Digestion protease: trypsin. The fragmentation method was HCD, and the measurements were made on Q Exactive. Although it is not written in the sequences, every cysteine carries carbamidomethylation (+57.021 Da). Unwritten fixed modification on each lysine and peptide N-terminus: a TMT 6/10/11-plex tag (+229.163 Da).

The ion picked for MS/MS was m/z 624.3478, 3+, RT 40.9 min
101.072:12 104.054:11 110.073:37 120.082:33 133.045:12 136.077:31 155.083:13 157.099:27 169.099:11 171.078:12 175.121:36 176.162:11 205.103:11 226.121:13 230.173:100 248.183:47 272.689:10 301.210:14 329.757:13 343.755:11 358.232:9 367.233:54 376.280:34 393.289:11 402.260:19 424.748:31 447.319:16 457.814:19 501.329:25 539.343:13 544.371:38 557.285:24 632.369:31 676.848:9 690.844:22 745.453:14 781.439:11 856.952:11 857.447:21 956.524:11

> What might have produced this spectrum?
ATVMLYDDSNKR
ID confidence: 0.99

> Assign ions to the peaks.
104.054 imm M; 136.077 imm Y; 175.121 y(1); 230.173 whole tag; 301.210 b(1); 358.232 y(4)-H2O(2+); 367.233 y(4)(2+); 402.260 b(2); 424.748 y(5)(2+); 501.329 b(3); 632.369 b(4); 676.848 y(9)-H2O(2+); 745.453 b(5)

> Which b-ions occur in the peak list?
b1, b2, b3, b4 and b5.

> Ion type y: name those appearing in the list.
y1, y4 and y5.